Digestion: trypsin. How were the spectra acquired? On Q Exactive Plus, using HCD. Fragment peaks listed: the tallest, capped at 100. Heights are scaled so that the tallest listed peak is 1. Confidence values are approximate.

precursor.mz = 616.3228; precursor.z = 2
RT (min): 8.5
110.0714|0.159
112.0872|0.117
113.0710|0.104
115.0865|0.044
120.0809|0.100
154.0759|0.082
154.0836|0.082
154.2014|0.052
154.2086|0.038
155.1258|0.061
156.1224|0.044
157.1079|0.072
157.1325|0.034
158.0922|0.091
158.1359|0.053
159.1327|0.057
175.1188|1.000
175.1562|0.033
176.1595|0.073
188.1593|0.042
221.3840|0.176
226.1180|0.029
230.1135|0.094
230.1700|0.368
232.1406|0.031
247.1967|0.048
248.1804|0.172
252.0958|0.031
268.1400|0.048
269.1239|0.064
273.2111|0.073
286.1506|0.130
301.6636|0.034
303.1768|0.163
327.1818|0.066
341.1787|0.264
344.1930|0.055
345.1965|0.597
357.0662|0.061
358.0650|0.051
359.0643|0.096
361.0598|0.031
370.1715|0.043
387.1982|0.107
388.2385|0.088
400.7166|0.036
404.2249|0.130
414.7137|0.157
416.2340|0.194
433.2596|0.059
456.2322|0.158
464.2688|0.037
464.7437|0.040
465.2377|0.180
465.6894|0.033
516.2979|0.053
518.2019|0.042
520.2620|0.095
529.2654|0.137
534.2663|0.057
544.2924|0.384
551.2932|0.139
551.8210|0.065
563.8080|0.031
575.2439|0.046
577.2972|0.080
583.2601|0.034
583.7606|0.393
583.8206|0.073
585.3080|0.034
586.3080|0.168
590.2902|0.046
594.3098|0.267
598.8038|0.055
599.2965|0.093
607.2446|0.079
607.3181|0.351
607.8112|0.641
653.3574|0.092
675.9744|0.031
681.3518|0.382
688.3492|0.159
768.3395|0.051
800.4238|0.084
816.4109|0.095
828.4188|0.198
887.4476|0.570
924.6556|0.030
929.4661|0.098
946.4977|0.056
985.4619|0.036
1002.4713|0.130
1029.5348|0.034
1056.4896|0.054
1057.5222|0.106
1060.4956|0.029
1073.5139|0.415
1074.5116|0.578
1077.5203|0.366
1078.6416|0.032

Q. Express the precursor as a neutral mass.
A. Evaluating 2 × (m/z − 1.00728) gives 1230.631 Da.

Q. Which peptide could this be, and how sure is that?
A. {"(+229.16)-DAQHFTQR": 0.99}

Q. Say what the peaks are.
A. y1 (175.1188), y2 (303.1768), y3 (404.2249), y4 (551.2932), y5 (688.3492), y6 (816.4109), y7 (887.4476), b1 (345.1965), b2 (416.2340), b3 (544.2924), b4 (681.3518), b4^2 (341.1787), b5 (828.4188), b5^2 (414.7137), b6 (929.4661), b6^2 (465.2377), b7 (1057.5222), b7^2 (529.2654), y1-18 (157.1079), y1-17 (158.0922), y2-17 (286.1506), y3-17 (387.1982), y4-17 (534.2663), b6-18^2 (456.2322), b7-18^2 (520.2620), a2 (388.2385), a3 (516.2979), a4 (653.3574), a5 (800.4238), a7 (1029.5348), p-18^2 (607.3181), p-17^2 (607.8112), int TQ (230.1135), H immonium (110.0714), R-17 immonium (112.0872), F immonium (120.0809), cleaved tag (230.1700)

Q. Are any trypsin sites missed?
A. No missed sites.

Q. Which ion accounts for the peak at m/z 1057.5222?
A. The signal at m/z 1057.5222 is annotated b7: the first 7 residues (DAQHFTQ), charge 1+.

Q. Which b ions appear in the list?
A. b1, b2, b3, b4, b5, b6 and b7.

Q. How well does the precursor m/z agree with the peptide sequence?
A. The calculated m/z comes out at 616.3227, for an error of +0.2 ppm.